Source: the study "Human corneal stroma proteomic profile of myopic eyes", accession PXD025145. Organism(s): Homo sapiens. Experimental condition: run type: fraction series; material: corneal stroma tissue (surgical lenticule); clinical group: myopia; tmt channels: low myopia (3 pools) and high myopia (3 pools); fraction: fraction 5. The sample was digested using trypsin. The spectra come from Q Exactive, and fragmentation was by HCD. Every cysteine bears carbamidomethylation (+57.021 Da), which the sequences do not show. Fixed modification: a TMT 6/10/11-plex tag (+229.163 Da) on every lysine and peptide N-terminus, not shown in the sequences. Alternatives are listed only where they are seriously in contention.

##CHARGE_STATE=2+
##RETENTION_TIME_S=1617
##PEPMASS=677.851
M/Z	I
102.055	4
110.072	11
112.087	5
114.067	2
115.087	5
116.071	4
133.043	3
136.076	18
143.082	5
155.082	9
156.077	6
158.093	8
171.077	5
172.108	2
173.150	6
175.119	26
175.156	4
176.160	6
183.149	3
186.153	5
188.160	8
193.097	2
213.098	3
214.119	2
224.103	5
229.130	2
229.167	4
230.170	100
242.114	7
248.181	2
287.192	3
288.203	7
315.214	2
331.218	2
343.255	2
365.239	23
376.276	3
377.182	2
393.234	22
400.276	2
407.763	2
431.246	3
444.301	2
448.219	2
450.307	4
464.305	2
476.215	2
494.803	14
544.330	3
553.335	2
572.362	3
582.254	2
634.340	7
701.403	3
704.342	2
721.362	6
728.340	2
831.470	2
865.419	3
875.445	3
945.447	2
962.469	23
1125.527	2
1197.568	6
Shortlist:
- YPGSPGSYAAR - 99%
Elemental formula: C58[13C]4H92N15[15N]O18 | Share of listed intensity explained: 60% | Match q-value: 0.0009 | Protein match: Glutaminyl-peptide cyclotransferase (QPCT, Q16769) | Position in protein: 78-88 | Taxon: Homo sapiens
Peaks accounted for:
mz,ion
175.119,y1
721.362,y7
865.419,y9
962.469,y10
393.234,b1
634.340,b4
875.445,b7
158.093,y1-17
229.130,y2-17
704.342,y7-17
945.447,y10-17
365.239,a1
224.103,internal PGS-18
242.114,internal PGS
476.215,internal PGSYA
112.087,immonium R-17
136.076,immonium Y
230.170,whole tag